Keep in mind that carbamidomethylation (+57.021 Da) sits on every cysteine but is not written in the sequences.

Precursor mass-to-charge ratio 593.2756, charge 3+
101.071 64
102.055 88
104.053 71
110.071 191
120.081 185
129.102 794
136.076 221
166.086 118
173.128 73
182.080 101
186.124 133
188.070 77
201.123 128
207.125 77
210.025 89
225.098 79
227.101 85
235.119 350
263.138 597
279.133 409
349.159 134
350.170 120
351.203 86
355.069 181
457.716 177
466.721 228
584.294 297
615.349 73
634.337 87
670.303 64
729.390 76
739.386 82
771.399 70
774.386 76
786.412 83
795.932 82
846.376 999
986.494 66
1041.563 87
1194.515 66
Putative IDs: {"YFRYTDPHNPHSPF": "strong"}
Modifications: none
Formula: C84H108N22O22
Precursor mass error: +2.3 ppm
Intensity explained: 50%
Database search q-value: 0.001
Observed mass: 1776.805 Da
Assigned peaks:
101.071 64 none
102.055 88 none
104.053 71 none
110.071 191 immonium H
120.081 185 immonium F
129.102 794 none
136.076 221 immonium Y
166.086 118 y1
173.128 73 none
182.080 101 none
186.124 133 none
188.070 77 none
201.123 128 none
207.125 77 internal PH-CO
210.025 89 none
225.098 79 internal HS
227.101 85 none
235.119 350 internal PH
263.138 597 y2
279.133 409 none
349.159 134 internal PHN
350.170 120 y3
351.203 86 none
355.069 181 none
457.716 177 y8-H2O++
466.721 228 y8++
584.294 297 none
615.349 73 none
634.337 87 none
670.303 64 internal PHNPHS
729.390 76 none
739.386 82 none
771.399 70 none
774.386 76 none
786.412 83 none
795.932 82 none
846.376 999 b6
986.494 66 none
1041.563 87 none
1194.515 66 none

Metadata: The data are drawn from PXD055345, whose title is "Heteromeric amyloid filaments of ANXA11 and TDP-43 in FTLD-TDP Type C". In terms of species, the sample is from Homo sapiens. Sarkosyl-insoluble filaments, HFIP disassembly, urea, reduction/alkylation, chymotrypsin digestion, STAGE-tip fractionation (5-60% MeCN), nanoLC C18, Q Exactive Plus, DDA top15. Digestion protease: chymotrypsin. Tandem mass spectra were obtained on Q Exactive Plus by means of HCD fragmentation.